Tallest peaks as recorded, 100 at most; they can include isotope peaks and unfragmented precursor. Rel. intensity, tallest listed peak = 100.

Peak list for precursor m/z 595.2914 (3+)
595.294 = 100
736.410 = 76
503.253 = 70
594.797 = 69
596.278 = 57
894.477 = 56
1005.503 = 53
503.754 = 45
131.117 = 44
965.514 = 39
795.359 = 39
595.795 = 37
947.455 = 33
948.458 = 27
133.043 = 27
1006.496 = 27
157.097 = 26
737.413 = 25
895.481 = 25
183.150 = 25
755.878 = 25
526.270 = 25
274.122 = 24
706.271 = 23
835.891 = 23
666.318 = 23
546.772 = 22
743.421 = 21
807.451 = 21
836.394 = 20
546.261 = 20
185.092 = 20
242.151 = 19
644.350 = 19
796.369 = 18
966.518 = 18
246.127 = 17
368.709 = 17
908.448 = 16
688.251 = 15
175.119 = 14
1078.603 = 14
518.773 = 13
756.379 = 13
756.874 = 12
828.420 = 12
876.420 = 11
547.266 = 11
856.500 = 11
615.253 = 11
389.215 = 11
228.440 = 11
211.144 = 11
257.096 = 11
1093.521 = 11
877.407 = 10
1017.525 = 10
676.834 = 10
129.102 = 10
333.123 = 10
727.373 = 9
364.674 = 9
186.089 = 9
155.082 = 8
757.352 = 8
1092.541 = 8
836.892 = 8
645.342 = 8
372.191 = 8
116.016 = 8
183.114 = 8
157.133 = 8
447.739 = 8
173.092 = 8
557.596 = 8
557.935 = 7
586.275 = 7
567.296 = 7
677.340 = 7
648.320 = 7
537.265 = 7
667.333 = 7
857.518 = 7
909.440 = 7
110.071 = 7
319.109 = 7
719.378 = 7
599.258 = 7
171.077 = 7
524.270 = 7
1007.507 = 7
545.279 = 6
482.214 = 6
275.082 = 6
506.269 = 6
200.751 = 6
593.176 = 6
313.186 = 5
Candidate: IC(cam)GTGGC(cam)LASAPLHQNK (prob. 99%)
Elemental formula: C73H122N24O24S2
Matched intensity: 41%
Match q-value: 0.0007
Protein match: SPRY domain-containing protein 7 (Spryd7, Q5M7T2)
Position in protein: 48-64
Precursor neutral mass: 1782.852 Da
Stretches of unproven order: G6-C7, P12-L13, Q15-K17
Marked peaks:
389.215  y3
526.270  y4
736.410  y6
368.709  y6²⁺
807.451  y7
894.477  y8
447.739  y8²⁺
965.514  y9
1078.603  y10
648.320  y12²⁺
676.834  y13²⁺
727.373  y14²⁺
755.878  y15²⁺
835.891  y16²⁺
557.596  y16³⁺
274.122  b2
706.271  b7
129.102  y1-H2O
372.191  y3-NH3
719.378  y6-NH3
688.251  b7-H2O
246.127  a2
595.294  precursor³⁺
275.082  int(GGC(cam))
319.109  int(C(cam)GT)
110.071  imm H
133.043  imm C(cam)
557.935  y16³⁺ iso1
677.340  y13²⁺ iso1
737.413  y6 iso1
756.379  y15²⁺ iso1
756.874  y15²⁺ iso2
836.394  y16²⁺ iso1
836.892  y16²⁺ iso2
895.481  y8 iso1
966.518  y9 iso1

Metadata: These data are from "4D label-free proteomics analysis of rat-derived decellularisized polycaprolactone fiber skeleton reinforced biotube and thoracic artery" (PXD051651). Derived from Rattus norvegicus. Recorded for this sample: material: decellularized polycaprolactone fiber reinforced biotube. Peptides were produced with trypsin as the protease. Mass spectrometer: Orbitrap Fusion. Fragmentation method: HCD.